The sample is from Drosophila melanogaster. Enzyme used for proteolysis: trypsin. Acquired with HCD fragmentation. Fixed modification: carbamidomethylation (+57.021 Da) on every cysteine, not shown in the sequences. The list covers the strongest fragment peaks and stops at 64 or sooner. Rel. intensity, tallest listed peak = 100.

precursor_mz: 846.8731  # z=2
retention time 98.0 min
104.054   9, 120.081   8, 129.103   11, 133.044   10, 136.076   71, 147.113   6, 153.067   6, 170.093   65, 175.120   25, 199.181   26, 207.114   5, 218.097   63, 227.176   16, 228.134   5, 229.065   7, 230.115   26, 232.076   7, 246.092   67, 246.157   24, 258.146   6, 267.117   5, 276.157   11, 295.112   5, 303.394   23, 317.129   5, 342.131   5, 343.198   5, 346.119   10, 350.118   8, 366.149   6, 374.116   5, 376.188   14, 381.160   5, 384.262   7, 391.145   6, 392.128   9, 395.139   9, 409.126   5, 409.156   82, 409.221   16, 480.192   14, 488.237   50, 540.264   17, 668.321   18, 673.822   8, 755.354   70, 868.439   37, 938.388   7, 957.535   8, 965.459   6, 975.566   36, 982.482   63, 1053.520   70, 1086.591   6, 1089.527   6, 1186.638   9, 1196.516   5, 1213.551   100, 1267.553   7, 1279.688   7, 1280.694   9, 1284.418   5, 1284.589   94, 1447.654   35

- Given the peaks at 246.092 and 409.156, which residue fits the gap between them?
  The distance between the peaks is 163.064, which fits the residue mass of tyrosine (Y), 163.063.

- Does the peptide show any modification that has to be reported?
  None.

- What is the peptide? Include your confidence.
  NMYACANLSQMYAR
Match probability: 0.99
Lower-ranked matches: -

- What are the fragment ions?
  175.120 y1, 246.157 y2, 409.221 y3, 540.264 y4, 668.321 y5, 755.354 y6, 868.439 y7, 982.482 y8, 1053.520 y9, 1213.551 y10, 1284.589 y11, 1447.654 y12, 246.092 b2, 409.156 b3, 480.192 b4, 938.388 b8, 965.459 y8-NH3, 1196.516 y10-NH3, 1267.553 y11-NH3, 229.065 b2-NH3, 391.145 b3-H2O, 392.128 b3-NH3, 218.097 a2, 381.160 a3, 228.134 NL internal, 232.076 AC internal, 267.117 MY-CO internal, 295.112 MY internal, 346.119 CAN internal, 366.149 MYA internal, 395.139 YAC internal, 104.054 immonium M, 133.044 immonium C(cam), 136.076 immonium Y

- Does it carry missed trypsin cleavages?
  There are none.

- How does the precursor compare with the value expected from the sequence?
  The expected m/z is 846.8682, making the error +5.8 ppm.